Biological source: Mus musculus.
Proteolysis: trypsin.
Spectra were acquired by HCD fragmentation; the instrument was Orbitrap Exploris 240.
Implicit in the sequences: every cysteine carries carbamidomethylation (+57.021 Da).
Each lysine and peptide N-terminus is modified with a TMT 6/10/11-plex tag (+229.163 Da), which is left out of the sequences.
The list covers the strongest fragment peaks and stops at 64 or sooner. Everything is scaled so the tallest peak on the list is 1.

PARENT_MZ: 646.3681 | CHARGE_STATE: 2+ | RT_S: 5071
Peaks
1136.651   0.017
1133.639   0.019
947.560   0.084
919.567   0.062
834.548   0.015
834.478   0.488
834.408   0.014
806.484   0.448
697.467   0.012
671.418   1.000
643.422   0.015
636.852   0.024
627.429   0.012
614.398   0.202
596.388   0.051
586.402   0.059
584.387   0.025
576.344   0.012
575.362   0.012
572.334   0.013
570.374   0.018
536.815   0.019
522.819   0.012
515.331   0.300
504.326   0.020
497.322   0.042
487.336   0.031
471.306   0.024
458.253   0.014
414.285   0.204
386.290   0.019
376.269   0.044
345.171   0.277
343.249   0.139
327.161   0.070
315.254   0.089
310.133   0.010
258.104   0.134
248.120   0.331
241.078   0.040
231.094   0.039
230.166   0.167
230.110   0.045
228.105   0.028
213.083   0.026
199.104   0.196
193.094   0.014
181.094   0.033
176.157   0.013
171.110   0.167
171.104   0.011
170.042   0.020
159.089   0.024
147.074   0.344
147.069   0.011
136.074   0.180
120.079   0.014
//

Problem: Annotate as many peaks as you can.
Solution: Y immonium = 136.074; y1 = 147.074; int PT-28 = 171.110; int PT-18 = 181.094; int PT = 199.104; y2-18 = 230.110; whole tag = 230.166; y2-17 = 231.094; y2 = 248.120; a1 = 315.254; y3-18 = 327.161; b1 = 343.249; y3 = 345.171; a2 = 386.290; b2 = 414.285; y4 = 458.253; a3 = 487.336; b3-18 = 497.322; b3 = 515.331; a4 = 586.402; b4-18 = 596.388; b4 = 614.398; a5 = 643.422; b5 = 671.418; a6 = 806.484; b6 = 834.478; a7 = 919.567; b7 = 947.560

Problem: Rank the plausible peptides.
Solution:
#1 IATVGYLPTQ	very high

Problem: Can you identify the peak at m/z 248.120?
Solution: For m/z 248.120, the assignment is y2: the last 2 residues (TQ), charge 1+.

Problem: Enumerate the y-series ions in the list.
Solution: y1, y2, y3 and y4.

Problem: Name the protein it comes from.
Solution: Guanine nucleotide-binding protein subunit alpha-11 (Gna11, P21278), residues 167 to 176.